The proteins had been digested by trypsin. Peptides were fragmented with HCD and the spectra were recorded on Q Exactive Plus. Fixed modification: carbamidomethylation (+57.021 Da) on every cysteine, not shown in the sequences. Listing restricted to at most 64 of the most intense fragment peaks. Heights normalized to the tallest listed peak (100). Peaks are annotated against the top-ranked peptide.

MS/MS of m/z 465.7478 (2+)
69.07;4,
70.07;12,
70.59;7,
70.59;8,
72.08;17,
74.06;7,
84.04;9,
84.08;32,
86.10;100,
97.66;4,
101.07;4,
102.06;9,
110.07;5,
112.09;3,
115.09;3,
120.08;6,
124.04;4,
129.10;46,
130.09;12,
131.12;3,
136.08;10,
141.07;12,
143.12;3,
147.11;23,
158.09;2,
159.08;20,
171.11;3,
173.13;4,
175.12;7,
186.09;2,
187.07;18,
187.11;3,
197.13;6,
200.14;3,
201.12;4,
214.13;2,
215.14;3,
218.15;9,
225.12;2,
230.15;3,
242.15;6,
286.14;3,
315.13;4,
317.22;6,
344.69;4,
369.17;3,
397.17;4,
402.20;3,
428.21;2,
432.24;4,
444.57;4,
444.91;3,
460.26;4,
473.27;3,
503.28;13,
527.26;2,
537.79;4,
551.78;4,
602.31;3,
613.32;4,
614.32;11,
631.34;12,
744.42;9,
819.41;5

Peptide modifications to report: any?
No, none to report.

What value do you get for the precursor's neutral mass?
929.481 Da, calculated as (m/z − 1.00728) × 2.

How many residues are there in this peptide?
9 residues in total.

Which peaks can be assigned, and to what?
imm(V) (72.08), imm(E-18) (84.04), imm(K-17) (84.08), imm(L/I) (86.10), imm(Q) (101.07), imm(E) (102.06), y1-18 (129.10), y1-17 (130.09), internal VA-28 (143.12), y1 (147.11), a2 (159.08), internal VA (171.11), b2 (187.07), y2-18 (200.14), y2-17 (201.12), y2 (218.15), internal IQ (242.15), internal ADV (286.14), internal QAD (315.13), y3 (317.22), b4 (428.21), y4 (432.24), y5 (503.28), y6-18 (613.32), y6-17 (614.32), y6 (631.34), y7 (744.42)

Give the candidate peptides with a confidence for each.
  GEIQADVAK: very high, 99%

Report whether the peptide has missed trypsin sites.
Missed cleavages: none.

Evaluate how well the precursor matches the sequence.
The expected m/z is 465.7482, making the error -0.8 ppm.

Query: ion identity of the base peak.
You are looking at imm(L/I) at m/z 86.10, which corresponds to the immonium ion of leucine or isoleucine.